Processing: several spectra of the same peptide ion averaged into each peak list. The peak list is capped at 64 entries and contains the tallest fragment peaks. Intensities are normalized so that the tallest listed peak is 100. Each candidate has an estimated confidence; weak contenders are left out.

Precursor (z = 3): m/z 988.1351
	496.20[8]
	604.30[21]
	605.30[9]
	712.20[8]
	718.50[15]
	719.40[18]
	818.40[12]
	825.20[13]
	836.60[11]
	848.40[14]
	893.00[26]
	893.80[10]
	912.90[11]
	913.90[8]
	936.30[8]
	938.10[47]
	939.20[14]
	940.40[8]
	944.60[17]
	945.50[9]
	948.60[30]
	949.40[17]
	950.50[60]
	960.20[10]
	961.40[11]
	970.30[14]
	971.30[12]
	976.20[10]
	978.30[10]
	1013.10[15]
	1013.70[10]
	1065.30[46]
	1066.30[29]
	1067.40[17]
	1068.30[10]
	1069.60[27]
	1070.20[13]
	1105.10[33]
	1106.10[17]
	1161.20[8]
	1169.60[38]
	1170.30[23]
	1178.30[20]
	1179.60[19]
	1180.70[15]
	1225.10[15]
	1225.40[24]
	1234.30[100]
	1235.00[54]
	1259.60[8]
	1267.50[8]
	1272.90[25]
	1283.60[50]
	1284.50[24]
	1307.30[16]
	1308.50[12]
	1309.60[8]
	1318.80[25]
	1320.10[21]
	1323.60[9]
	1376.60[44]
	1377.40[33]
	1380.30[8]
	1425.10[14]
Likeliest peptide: LPDAVEEAIEAEMEKEISC(cam)VDSAELGK (confidence 99%)
Modifications: carbamidomethylation on C19
Calculated mass: 2961.3835 Da
Matched intensity: 61%
Bonds covered: 21 of 26
Protein: Phosphoglucosamine mutase (glmM, P31120)
Order taken from the database: D3-A4, M13-E14, S22-E24, G26-K27
Labelled peaks: 496.20 is b5 | 604.30 is y6 | 605.30 is y6 isotope | 718.50 is y13++ | 719.40 is y7 | 818.40 is y8 | 825.20 is b8 | 848.40 is y15++ | 893.00 is b16++ | 912.90 is y16++ | 938.10 is b9 | 939.20 is b9 isotope | 948.60 is y17++ | 950.50 is y26+++ | 960.20 is y9-H2O | 978.30 is y9 | 1013.10 is y18++ | 1065.30 is y10 | 1066.30 is y10 isotope | 1069.60 is y19++ | 1105.10 is y20++ | 1169.60 is y21++ | 1178.30 is y11 | 1234.30 is y22++ | 1267.50 is b12 | 1283.60 is y23++ | 1307.30 is y12 | 1308.50 is y12 isotope | 1323.60 is b24++ | 1376.60 is y25++ | 1380.30 is b25++ | 1425.10 is y26++

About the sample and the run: Source organism: Escherichia coli. Frag. method: CID. Expect fragment mass errors of up to 0.5 m/z.